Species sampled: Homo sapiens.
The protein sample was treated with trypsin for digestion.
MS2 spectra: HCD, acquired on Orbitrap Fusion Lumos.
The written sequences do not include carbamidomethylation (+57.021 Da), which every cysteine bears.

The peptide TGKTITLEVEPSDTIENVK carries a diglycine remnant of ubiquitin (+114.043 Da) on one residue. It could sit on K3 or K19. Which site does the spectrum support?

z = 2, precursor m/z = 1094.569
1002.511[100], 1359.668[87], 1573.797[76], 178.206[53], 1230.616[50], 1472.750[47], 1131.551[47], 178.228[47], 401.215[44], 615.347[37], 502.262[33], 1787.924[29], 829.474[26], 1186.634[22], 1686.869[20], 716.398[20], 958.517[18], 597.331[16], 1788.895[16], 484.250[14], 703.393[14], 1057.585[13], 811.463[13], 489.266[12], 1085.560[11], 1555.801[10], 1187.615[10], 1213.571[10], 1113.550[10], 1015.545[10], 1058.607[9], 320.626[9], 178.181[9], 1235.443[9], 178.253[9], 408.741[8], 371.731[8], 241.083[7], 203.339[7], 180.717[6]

The peptide is TGK[GG]TITLEVEPSDTIENVK; the site is K3. Looking at y9+ at 1002.511, y12+ at 1359.668 and y14+ at 1573.797, the match is with K3, not with K19.

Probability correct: 0.99
Interpreted peaks: 401.215 -> b3+ | 484.250 -> b4-H2O+ | 489.266 -> y4+ | 502.262 -> b4+ | 597.331 -> b5-H2O+ | 615.347 -> b5+ | 703.393 -> y6+ | 716.398 -> b6+ | 811.463 -> b7-H2O+ | 829.474 -> b7+ | 958.517 -> b8+ | 1002.511 -> y9+ | 1015.545 -> y17++ | 1057.585 -> b9+ | 1085.560 -> parent-H2O++ | 1113.550 -> y10-H2O+ | 1131.551 -> y10+ | 1186.634 -> b10+ | 1230.616 -> y11+ | 1359.668 -> y12+ | 1472.750 -> y13+ | 1555.801 -> y14-H2O+ | 1573.797 -> y14+ | 1686.869 -> y15+ | 1787.924 -> y16+